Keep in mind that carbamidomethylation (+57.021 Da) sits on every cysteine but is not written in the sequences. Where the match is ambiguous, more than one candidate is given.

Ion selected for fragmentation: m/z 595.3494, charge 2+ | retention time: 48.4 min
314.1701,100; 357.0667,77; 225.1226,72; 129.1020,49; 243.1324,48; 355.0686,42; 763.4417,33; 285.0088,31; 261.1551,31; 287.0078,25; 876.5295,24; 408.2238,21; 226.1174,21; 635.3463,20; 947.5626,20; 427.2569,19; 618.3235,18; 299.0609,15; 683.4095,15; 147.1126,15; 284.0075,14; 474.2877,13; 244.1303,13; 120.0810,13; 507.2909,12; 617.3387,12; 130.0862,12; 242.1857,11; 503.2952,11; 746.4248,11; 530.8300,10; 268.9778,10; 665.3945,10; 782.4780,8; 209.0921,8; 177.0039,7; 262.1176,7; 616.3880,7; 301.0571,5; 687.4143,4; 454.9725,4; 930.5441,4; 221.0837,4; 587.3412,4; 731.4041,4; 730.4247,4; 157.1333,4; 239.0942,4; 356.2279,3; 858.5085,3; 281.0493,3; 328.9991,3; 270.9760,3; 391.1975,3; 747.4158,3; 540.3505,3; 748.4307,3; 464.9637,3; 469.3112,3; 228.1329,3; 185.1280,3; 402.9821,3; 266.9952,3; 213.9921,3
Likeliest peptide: [Acetyl]-SIALKQVFNK (99%)
Modified residues: acetylation on the N-terminus
Elemental formula: C55H92N14O15
Calculated mass: 1188.6867 Da
Mass error: -2.0 ppm
Matched intensity: 66%
Cleavages seen: 9 of 9
Taxon: Homo sapiens
Measured neutral mass: 1188.684 Da
Order not shown by the fragments: none
Peak assignments: imm F at 120.0810, y1-H2O at 129.1020, y1-NH3 at 130.0862, y1 at 147.1126, int(IA-CO) at 157.1333, int(IA) at 185.1280, b2-H2O at 225.1226, int(QV) at 228.1329, int(LK) at 242.1857, b2 at 243.1324, y2-NH3 at 244.1303, y2 at 261.1551, int(FN) at 262.1176, b3 at 314.1701, int(KQV) at 356.2279, y3-NH3 at 391.1975, y3 at 408.2238, b4 at 427.2569, int(LKQV) at 469.3112, y8 2+ at 474.2877, int(KQVF) at 503.2952, y4 at 507.2909, y9 2+ at 530.8300, y5-NH3 at 618.3235, y5 at 635.3463, b6-H2O at 665.3945, b6 at 683.4095, y6-NH3 at 746.4248, y6 at 763.4417, b7 at 782.4780, y7 at 876.5295, y8-NH3 at 930.5441, y8 at 947.5626

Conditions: Taxon: Homo sapiens. The proteins underwent trypsin digestion. For these spectra the fragmentation method was HCD.